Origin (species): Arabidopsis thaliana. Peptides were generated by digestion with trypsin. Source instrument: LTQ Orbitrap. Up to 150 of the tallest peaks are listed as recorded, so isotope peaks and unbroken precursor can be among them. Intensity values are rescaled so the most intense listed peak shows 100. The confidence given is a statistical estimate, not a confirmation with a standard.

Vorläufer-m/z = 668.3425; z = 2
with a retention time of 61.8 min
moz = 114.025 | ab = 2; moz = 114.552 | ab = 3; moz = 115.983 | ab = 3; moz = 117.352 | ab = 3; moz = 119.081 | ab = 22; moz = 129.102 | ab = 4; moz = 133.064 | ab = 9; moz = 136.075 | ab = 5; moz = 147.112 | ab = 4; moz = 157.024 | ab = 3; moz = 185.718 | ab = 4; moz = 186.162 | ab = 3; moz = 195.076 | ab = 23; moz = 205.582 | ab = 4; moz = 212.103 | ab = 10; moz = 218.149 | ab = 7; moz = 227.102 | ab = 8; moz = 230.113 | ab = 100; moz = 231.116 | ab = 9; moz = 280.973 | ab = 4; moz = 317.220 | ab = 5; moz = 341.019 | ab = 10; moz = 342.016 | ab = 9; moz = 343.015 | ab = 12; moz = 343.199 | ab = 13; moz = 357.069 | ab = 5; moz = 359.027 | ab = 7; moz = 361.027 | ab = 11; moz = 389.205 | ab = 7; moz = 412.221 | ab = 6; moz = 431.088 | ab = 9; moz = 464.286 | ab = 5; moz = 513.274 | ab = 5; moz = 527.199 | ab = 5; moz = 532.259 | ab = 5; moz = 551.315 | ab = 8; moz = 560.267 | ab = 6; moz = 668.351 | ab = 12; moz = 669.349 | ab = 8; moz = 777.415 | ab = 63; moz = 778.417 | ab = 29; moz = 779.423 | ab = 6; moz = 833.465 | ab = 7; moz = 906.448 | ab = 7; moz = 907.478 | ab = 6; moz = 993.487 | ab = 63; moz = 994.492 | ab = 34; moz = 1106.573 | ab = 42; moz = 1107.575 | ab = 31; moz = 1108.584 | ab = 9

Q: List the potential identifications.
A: TQISEPESFVAK [very high, 99%]

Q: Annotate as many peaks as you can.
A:
129.102 → y(1)-H2O
147.112 → y(1)
212.103 → b(2)-H2O
218.149 → y(2)
227.102 → internal EP
230.113 → b(2)
231.116 → b(2) 13C
317.220 → y(3)
343.199 → b(3)
389.205 → y(7)²⁺
412.221 → b(4)-H2O
464.286 → y(4)
551.315 → y(5)
560.267 → internal PESFV
777.415 → y(7)
778.417 → y(7) 13C
779.423 → y(7) 13C2
906.448 → y(8)
993.487 → y(9)
994.492 → y(9) 13C
1106.573 → y(10)
1107.575 → y(10) 13C
1108.584 → y(10) 13C2

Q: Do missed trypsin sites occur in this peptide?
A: Count: 0.

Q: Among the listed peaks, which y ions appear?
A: y1, y2, y3, y4, y5, y7, y8, y9 and y10.

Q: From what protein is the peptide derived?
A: Dehydrin ERD10 (ERD10, P42759), residues 58 to 69; it is shared, with other genes numbering 2.

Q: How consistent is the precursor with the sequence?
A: Theoretical m/z = 668.3432, thus error = -1.0 ppm.